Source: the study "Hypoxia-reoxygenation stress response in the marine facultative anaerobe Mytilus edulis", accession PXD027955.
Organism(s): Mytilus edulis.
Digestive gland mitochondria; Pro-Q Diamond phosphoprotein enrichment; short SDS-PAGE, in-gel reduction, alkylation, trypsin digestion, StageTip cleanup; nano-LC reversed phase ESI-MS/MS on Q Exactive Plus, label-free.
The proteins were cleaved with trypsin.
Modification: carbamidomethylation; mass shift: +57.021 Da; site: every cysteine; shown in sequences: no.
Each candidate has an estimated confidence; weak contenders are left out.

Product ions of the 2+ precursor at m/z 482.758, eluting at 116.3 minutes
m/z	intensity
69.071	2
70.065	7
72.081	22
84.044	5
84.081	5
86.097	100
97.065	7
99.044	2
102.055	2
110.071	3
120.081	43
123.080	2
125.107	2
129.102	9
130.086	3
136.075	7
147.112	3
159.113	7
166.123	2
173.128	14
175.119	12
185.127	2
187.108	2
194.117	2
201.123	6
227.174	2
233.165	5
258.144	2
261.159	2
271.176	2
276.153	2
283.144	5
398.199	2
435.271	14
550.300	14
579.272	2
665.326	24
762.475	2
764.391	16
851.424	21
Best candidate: LSVDDFLR
Reliability: 0.99
Could also be: none
Elemental formula: C43H69N11O14
Share of listed intensity explained: 79%
Species: Mytilus edulis
Precursor neutral mass: 963.501 Da
Marked peaks: y1 = 175.119; y3 = 435.271; y4 = 550.300; y5 = 665.326; y6 = 764.391; y7 = 851.424; b2 = 201.123; y2-17 = 271.176; a2 = 173.128; int(SV-28) = 159.113; int(SV) = 187.108; int(FL-28) = 233.165; int(FL) = 261.159; immonium V = 72.081; immonium L/I = 86.097; immonium F = 120.081